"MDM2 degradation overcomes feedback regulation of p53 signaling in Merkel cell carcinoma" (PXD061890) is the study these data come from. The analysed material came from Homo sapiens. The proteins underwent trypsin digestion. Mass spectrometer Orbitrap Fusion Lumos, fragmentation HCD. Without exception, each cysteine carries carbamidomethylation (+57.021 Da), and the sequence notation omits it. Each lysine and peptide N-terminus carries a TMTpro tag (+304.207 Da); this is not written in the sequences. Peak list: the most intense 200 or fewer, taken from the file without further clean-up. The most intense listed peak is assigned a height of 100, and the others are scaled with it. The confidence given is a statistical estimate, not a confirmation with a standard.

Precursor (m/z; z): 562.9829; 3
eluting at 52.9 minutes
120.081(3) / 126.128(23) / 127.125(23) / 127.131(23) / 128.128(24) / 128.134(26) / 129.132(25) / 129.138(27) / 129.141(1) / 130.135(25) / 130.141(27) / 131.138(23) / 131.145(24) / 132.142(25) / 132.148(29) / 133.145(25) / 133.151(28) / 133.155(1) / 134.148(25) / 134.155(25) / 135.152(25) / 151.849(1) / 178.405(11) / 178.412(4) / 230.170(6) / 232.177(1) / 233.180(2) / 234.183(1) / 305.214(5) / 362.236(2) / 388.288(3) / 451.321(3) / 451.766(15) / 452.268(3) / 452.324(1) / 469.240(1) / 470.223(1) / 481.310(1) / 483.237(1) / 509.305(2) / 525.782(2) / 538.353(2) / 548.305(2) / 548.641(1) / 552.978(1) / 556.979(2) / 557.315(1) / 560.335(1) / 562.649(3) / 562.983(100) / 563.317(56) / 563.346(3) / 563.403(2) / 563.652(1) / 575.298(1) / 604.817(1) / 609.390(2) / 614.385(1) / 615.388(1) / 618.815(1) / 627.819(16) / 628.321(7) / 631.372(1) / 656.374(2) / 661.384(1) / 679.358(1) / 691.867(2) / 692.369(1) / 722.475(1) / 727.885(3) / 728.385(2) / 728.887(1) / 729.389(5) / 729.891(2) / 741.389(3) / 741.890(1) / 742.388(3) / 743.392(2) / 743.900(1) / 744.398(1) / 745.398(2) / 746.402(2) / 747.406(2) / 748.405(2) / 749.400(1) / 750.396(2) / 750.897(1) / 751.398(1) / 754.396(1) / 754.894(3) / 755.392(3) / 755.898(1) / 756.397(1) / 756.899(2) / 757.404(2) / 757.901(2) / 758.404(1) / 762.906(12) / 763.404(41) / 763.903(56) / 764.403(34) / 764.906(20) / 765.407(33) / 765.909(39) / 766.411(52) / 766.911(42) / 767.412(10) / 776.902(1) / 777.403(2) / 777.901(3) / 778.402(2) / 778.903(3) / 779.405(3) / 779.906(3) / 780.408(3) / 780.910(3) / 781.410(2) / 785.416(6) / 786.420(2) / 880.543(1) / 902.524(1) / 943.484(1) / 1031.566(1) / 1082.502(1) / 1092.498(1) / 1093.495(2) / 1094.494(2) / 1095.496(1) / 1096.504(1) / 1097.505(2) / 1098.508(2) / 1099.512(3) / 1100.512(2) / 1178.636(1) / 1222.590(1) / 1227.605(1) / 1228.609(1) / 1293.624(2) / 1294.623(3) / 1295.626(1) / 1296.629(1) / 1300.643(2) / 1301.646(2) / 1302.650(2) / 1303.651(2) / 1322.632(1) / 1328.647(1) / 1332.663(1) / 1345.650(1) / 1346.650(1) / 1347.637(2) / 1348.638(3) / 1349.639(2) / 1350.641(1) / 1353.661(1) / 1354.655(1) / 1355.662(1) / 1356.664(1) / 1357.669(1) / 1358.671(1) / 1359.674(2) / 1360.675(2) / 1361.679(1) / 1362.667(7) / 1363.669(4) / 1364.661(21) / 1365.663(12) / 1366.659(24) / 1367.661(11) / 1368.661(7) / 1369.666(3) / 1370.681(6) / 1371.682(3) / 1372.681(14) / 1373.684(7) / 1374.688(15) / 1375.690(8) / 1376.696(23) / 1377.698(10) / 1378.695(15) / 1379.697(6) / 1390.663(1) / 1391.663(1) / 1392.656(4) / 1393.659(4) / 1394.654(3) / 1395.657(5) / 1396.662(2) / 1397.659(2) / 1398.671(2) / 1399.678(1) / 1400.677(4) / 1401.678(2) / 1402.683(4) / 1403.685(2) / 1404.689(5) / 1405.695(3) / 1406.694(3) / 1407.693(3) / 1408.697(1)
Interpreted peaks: no ion series assigned
Possible sequences: unidentified
Measured neutral mass: 1685.927 Da